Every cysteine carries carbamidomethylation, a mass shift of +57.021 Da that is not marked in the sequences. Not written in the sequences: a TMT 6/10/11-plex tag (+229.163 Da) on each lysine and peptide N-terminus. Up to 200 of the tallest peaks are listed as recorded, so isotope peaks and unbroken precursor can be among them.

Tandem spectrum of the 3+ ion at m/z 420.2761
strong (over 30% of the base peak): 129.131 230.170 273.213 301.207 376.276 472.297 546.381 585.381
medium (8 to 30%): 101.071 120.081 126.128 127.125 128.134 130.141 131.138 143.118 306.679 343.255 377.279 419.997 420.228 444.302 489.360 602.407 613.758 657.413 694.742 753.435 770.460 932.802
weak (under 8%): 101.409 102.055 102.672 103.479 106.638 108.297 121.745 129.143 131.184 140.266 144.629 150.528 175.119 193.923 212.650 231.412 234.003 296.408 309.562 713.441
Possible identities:
* LELQGIK (prob. 99%)
PTMs: only the fixed ones; Elemental formula: C52[13C]8H105N11[15N]2O15; Theoretical neutral mass: 1257.8062 Da; Precursor error: +0.2 ppm; Explained intensity: 68%; Backbone bonds with an ion: 6 of 6; Species: Felis catus; Precursor neutral mass: 1257.806 Da; Order not fixed by the main ion series: none
Interpreted peaks: 472.297 -> b2; 376.276 -> y1; 230.170 -> whole tag; 546.381 -> y3; 585.381 -> b3; 129.131 -> reporter ion; 131.138 -> reporter ion; 126.128 -> reporter ion; 343.255 -> b1; 128.134 -> reporter ion; 377.279 -> y1 M+1; 130.141 -> reporter ion; 489.360 -> y2; 770.460 -> b5; 444.302 -> a2; 101.071 -> imm(Q); 657.413 -> y4-NH3; 753.435 -> b5-NH3; 127.125 -> reporter ion; 713.441 -> b4; 129.143 -> reporter ion; 102.055 -> imm(E)

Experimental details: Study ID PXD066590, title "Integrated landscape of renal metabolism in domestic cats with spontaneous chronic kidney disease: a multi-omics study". Organism(s): Felis catus. Recorded for this sample: material: kidney medulla. The protein sample was treated with trypsin for digestion. What were the spectra measured on? Orbitrap Fusion Lumos.